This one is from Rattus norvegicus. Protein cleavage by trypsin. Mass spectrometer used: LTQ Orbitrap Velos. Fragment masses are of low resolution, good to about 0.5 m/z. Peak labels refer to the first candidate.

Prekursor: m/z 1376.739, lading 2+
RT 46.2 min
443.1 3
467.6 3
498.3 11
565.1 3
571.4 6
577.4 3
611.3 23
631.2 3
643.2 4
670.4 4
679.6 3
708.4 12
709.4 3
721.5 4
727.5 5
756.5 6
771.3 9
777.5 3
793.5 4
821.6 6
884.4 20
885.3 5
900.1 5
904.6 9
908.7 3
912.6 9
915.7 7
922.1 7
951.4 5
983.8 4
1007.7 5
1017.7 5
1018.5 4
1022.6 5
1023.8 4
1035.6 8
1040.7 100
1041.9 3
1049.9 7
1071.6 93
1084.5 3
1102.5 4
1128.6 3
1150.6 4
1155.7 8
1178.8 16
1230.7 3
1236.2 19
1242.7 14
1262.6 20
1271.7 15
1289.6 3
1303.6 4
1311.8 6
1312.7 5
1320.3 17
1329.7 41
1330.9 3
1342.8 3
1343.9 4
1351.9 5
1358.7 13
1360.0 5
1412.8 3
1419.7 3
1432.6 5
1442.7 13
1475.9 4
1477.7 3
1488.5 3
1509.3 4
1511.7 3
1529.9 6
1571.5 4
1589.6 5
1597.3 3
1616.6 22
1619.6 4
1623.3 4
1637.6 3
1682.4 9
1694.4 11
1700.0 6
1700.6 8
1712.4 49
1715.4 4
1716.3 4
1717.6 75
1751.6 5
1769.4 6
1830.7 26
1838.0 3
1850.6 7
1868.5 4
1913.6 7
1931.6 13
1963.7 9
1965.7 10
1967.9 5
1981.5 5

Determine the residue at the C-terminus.
Lysine [K].

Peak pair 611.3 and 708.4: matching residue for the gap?
The difference is 97.1, which corresponds to proline (P), residue mass 97.1.

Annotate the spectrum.
y(5) 571.4, y(6) 670.4, y(7) 771.3, y(8) 884.4, y(10) 1040.7, y(11) 1155.7, y(12) 1242.7, y(13) 1329.7, y(14) 1442.7, y(15) 1529.9, y(16) 1616.6, y(17) 1717.6, y(18) 1830.7, y(21)++ 1071.6, y(23)++ 1178.8, y(24)++ 1236.2, y(25)++ 1271.7, y(26)++ 1320.3, b(6) 611.3, b(7) 708.4, b(10) 1035.6, b(17) 1712.4, y(10)-H2O 1022.6, y(15)-H2O 1511.7, y(25)-H2O++ 1262.6, a(8) 793.5, b(7) isotope 709.4, y(8) isotope 885.3, y(10) isotope 1041.9

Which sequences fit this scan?
IPADVDPLTITSSLSSDGVLTVNGPRK [0.99]

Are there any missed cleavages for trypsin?
1 (after R26).

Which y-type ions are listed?
y5, y6, y7, y8, y10, y11, y12, y13, y14, y15, y16, y17, y18, y21, y23, y24, y25 and y26.

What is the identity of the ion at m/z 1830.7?
You are looking at y(18) at m/z 1830.7, which corresponds to the last 18 residues (ITSSLSSDGVLTVNGPRK), charge 1+.